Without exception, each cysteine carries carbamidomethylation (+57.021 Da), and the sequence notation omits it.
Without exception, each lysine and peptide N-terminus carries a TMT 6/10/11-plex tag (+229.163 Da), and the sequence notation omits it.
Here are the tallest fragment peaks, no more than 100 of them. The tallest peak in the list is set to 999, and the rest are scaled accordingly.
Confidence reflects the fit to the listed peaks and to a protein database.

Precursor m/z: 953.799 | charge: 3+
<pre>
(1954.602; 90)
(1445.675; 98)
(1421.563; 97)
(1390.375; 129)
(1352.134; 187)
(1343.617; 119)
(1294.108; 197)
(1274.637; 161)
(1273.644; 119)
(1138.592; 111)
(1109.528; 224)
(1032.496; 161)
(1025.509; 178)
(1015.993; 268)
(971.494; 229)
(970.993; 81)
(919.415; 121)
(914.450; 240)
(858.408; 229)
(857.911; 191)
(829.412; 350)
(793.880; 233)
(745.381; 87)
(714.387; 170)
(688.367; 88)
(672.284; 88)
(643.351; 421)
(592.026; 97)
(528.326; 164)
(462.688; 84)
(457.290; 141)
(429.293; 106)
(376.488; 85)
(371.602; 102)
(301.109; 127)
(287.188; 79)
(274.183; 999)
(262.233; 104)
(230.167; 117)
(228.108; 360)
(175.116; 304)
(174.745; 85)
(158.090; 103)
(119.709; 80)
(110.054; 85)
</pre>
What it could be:
1) GGIADADGRLMQGDQILMVNGEDVR [high]
Modifications: only the fixed ones; Explained intensity: 68%; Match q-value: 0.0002; Source protein: Multiple PDZ domain protein (Mpdz, Q8VBX6); Taxon: Mus musculus; Neutral mass: 2858.375 Da; Order taken from the database: G2-I3, G8-Q12, G13-D14, M18-D23
What each peak is: 158.090 [y1-NH3] | 175.116 [y1] | 230.167 [cleaved tag] | 274.183 [y2] | 287.188 [b1] | 301.109 [QGD internal] | 429.293 [a3] | 457.290 [b3] | 528.326 [b4] | 643.351 [b5] | 672.284 [y6-NH3] | 714.387 [b6] | 793.880 [b14^2+] | 829.412 [b7] | 857.911 [b15^2+] | 858.408 [y24^3+] | 914.450 [b16^2+] | 919.415 [y8] | 970.993 [b17^2+] | 1015.993 [y18^2+] | 1025.509 [b9-NH3] | 1032.496 [y9] | 1138.592 [b10-NH3] | 1273.644 [y11] | 1274.637 [y11 isotope] | 1445.675 [y13]

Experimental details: Biological source: Mus musculus. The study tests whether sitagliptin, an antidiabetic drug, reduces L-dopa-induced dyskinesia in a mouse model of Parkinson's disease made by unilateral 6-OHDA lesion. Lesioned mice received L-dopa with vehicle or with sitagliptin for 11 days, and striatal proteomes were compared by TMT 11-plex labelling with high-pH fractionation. The sample: run type: fraction series; material: striatum; mixed conditions: vehicle + L-dopa and sitagliptin + L-dopa; fraction: fraction 11. Peptides were produced with trypsin as the protease. The measurements used Orbitrap Exploris 240 as the mass spectrometer and HCD for fragmentation.